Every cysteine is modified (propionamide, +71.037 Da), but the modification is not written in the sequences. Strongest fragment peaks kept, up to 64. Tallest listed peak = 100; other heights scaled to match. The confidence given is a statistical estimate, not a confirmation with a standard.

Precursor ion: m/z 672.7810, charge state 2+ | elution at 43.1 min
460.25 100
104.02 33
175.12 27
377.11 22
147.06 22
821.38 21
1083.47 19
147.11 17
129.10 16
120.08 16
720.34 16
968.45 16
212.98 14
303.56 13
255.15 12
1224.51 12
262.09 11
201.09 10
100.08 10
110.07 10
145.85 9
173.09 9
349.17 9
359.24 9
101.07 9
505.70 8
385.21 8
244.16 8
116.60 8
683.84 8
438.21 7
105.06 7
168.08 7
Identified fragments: 175.12: y1 +R, 349.17: y2 +C, 720.34: y5 +EEI, 821.38: y6 +T, 968.45: y7 +F, 1083.47: y8 +D, 262.09: b2 +CS, 377.11: b3 +D, 147.06: a1, 120.08: immonium F
Ranking:
1) CSDFTEEICR, 99%
Molecular formula: C54H85N15O21S2 | Explained intensity: 34% | Bond coverage: 6 of 9 | Protein: Isocitrate dehydrogenase [NAD] subunit alpha, mitochondrial (IDH3A, P41563) | Location: 351-360 | Organism: Bos taurus | Measured neutral mass: 1343.547 Da | Residues the ladder does not order: C1-S2, E6-I8

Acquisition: Source species: Bos taurus. Sample conditions: strain: German Holstein; material: kidney cortex and medulla; medium: total mixed ration, 15% crude protein. Proteins were subjected to digestion with trypsin. Spectra from Q Exactive HF.